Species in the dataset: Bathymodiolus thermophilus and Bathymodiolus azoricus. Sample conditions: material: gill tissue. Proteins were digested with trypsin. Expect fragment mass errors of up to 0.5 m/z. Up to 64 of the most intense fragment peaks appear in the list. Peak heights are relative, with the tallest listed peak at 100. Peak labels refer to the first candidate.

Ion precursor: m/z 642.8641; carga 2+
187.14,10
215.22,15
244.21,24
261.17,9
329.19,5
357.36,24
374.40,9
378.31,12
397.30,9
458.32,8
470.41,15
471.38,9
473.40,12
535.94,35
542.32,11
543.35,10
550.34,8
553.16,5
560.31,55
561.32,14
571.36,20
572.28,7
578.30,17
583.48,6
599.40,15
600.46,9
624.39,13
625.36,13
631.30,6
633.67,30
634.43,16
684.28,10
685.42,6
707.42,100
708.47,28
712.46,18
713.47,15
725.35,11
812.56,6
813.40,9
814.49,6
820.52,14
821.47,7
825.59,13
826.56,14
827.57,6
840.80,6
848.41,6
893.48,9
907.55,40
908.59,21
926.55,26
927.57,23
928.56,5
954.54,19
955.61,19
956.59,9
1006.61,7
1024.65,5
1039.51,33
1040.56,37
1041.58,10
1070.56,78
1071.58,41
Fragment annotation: y6 (707.42), y9 (1070.56), y5 (560.31), y9 M+1 (1071.58), y8 (907.55), y9^2 (535.94), precursor-18^2 (633.67), y6 M+1 (708.47), y8 M+1 (908.59), b5 (578.30), b2 (215.22), y5 M+1 (561.32), y7 (820.52), y4 (473.40), b3 (378.31), b6 (725.35), y5-18 (542.32), a2 (187.14), b8-18 (893.48), y2 (261.17), a5 (550.34), y7 M+1 (821.47), b9-18 (1006.61), y10-18^2 (583.48), b7 (812.56), b9 (1024.65)
Possible peptides:
* TLYSIFSVLNK, firm, 99%
Formula: C61H97N13O17 | Theoretical neutral mass: 1283.7125 Da | Intensity explained: 54% | Order not shown by the fragments: T1-L2, V8-L9, N10-K11